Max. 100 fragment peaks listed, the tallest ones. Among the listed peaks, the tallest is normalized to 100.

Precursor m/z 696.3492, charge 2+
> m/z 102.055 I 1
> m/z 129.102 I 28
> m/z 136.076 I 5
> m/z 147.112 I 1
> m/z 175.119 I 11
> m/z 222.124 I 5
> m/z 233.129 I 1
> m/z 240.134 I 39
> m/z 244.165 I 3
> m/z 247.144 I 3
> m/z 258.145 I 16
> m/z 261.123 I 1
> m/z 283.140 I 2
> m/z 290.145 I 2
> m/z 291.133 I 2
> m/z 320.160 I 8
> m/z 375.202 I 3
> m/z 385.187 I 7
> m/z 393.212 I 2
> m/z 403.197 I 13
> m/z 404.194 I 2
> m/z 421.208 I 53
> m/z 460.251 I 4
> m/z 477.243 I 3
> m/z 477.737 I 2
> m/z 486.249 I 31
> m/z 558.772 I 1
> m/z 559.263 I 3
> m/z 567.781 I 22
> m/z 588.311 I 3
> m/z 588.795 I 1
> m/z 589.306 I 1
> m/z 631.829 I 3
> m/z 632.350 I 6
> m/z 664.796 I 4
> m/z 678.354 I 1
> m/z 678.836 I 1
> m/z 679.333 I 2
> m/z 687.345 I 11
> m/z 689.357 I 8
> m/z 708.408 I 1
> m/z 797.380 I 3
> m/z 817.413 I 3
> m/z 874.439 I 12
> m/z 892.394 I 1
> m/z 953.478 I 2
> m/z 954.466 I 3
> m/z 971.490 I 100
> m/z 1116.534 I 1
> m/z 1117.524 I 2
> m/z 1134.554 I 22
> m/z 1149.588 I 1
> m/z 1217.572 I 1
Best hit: EKYPGQTQGLDR, near certain
PTMs: none | Chemical formula: C59H94N18O21 | Backbone bonds with an ion: 10 of 11
Ions assigned: a1+ (102.06); Y immonium (136.08); y1+ (175.12); int. YP-CO (233.13); b2-H2O+ (240.13); b2+ (258.15); int. YP (261.12); int. PGQ (283.14); y2+ (290.15); a3+ (393.21); b3-H2O+ (403.20); b3+ (421.21); y4+ (460.25); y9-H2O++ (477.24); y9-NH3++ (477.74); y9++ (486.25); y10-H2O++ (558.77); y10-NH3++ (559.26); y10++ (567.78); y5+ (588.31); y11++ (631.83); precursor-H2O++ (687.35); y6+ (689.36); y7+ (817.41); y8+ (874.44); y9-H2O+ (953.48); y9-NH3+ (954.47); y9+ (971.49); y10-H2O+ (1116.53); y10-NH3+ (1117.52); y10+ (1134.55); b11+ (1217.57)

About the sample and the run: Species in the dataset: Homo sapiens and Mus musculus. The peptides come from proteins digested with trypsin. What were the spectra measured on? Q Exactive.